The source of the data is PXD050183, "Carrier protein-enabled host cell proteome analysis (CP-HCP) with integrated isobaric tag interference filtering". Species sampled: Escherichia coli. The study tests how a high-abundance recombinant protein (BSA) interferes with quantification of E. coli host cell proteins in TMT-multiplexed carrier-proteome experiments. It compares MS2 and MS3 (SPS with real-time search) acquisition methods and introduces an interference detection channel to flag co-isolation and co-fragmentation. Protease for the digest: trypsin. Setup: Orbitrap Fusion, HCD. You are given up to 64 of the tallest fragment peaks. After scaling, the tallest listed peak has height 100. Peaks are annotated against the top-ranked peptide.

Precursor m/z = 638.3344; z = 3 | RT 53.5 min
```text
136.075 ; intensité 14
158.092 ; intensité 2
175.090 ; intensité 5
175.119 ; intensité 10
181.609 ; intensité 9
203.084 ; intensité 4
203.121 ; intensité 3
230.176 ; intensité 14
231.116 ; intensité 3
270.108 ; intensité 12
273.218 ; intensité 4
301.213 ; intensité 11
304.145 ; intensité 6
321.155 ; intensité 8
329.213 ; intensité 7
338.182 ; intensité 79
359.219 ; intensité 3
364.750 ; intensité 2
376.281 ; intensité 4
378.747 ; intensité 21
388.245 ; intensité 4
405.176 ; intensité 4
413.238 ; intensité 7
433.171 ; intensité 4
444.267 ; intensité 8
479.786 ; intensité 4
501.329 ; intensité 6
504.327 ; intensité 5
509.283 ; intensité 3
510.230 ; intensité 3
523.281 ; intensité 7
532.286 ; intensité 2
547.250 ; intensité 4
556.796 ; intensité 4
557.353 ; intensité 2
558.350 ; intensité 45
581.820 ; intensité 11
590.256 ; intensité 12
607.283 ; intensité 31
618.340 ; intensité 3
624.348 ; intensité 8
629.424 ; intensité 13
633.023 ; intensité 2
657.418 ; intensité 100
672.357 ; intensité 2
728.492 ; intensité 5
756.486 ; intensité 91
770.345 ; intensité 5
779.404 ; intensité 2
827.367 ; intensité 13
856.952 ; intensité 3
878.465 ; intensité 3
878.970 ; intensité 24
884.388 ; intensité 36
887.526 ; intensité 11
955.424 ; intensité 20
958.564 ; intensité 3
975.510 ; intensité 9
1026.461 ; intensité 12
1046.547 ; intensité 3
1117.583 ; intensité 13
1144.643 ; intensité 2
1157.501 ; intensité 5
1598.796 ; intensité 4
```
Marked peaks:
175.119 → y1
338.182 → y2
510.230 → y4
607.283 → y5
304.145 → y5²⁺
770.345 → y6
827.367 → y7
884.388 → y8
955.424 → y9
1026.461 → y10
1157.501 → y11
657.418 → b5
756.486 → b6
887.526 → b7
958.564 → b8
158.092 → y1-NH3
321.155 → y2-NH3
590.256 → y5-NH3
175.090 → internal-MA-CO
203.084 → internal-MA
203.121 → internal-VM-CO
231.116 → internal-VM
270.108 → internal-PGD
433.171 → internal-YPGD
136.075 → immonium Y
ID: (+229.16)-ASLGVVMAAGGYPGDYR 99%
Formula: C82[13C]4H134N21[15N]O25S
Calculated mass: 1911.9716 Da
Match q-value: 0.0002
Protein: Phosphoribosylamine--glycine ligase (purD, Q8X612)
Neutral mass: 1911.981 Da
Order not shown by the fragments: A1-V5, G14-D15